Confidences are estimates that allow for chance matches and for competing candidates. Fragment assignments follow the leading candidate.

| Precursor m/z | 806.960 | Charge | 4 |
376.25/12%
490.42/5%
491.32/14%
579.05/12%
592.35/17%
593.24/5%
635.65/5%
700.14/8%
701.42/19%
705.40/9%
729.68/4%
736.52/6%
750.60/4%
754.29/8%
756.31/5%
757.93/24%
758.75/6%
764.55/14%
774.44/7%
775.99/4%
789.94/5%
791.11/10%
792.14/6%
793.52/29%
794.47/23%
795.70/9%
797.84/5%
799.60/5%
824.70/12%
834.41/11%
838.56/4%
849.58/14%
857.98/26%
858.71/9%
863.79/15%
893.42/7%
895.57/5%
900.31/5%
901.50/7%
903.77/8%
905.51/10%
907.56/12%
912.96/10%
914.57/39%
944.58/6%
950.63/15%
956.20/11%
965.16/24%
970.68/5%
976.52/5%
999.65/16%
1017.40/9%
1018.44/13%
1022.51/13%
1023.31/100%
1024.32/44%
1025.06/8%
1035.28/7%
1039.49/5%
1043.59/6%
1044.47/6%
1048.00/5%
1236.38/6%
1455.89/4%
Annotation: 376.25 -> y1, 579.05 -> y5++, 700.14 -> y7++, 729.68 -> y12+++, 736.52 -> b4-H2O, 754.29 -> b4, 764.55 -> y8++, 799.60 -> y4, 824.70 -> y15+++, 849.58 -> b11++, 912.96 -> b17+++, 950.63 -> b18+++ or y18+++, 970.68 -> b13++, 1039.49 -> b7, 1236.38 -> y15++
Best candidate: [+229.1629]-FETFPTSVSK[+229.1629]DELEK[+229.1629]YFIK[+229.1629] (confidence 99%)
Mods: a TMT 6/10/11-plex tag on the N-terminus, a TMT 6/10/11-plex tag on K10, a TMT 6/10/11-plex tag on K15 and a TMT 6/10/11-plex tag on K19
Calculated mass: 3223.8192 Da
Intensity explained: 17%
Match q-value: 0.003
Observed mass: 3223.811 Da

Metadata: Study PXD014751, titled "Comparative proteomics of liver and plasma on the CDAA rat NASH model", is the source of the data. The sample derives from Rattus norvegicus. Recorded for this sample: strain: Han Wistar (RjHan:WI); time: 12 weeks on diet; diet: CDAA and CSAA animals mixed in one TMT plex. Enzyme: trypsin. Instrument used: Orbitrap Fusion Lumos. Fragmentation used: CID. Fragment m/z values are accurate only to about 0.5.